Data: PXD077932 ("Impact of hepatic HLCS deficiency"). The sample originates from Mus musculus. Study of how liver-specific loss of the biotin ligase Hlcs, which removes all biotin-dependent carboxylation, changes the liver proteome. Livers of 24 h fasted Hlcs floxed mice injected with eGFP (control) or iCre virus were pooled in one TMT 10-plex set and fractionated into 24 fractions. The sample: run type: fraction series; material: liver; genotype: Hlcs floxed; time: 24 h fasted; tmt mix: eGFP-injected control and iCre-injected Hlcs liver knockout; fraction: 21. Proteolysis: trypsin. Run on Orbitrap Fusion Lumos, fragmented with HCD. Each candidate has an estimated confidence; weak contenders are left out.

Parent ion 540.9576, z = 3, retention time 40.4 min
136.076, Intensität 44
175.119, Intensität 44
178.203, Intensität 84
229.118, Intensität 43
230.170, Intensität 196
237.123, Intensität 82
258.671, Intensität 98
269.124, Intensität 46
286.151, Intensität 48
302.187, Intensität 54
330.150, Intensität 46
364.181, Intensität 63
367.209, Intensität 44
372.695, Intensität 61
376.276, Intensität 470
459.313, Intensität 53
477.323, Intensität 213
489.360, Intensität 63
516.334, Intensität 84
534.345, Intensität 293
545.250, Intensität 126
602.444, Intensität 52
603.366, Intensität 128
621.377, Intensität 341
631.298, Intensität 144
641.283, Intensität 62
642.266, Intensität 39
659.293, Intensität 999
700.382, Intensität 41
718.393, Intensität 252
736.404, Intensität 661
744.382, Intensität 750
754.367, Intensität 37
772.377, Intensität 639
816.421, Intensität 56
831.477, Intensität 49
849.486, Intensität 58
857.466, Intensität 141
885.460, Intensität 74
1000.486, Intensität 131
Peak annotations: {"internal ID": 229.118, "whole tag": 230.170, "y3-H2O(2+)": 258.671, "b2-NH3": 269.124, "b2": 286.151, "y4-H2O(2+)": 302.187, "b5(2+)": 330.150, "b3-H2O": 367.209, "y1": 376.276, "y2-H2O": 459.313, "y2": 477.323, "y3-H2O": 516.334, "y3": 534.345, "b4": 545.250, "y4-H2O": 603.366, "y4": 621.377, "a5": 631.298, "b5-H2O": 641.283, "b5-NH3": 642.266, "b5": 659.293, "y5-H2O": 718.393, "y5": 736.404, "a6": 744.382, "b6-H2O": 754.367, "b6": 772.377, "y6-H2O": 831.477, "y6": 849.486, "a7": 857.466, "b7": 885.460, "b8": 1000.486}
Suggested sequence: ERVC[+57.0215]NLIDSGTK[+229.1629] (confidence 99%)
Monoisotopic mass: 1619.8504 Da; Precursor mass error: +0.4 ppm; Explained intensity: 91%; Bonds covered: 9 of 11; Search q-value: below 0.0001; Precursor neutral mass: 1619.851 Da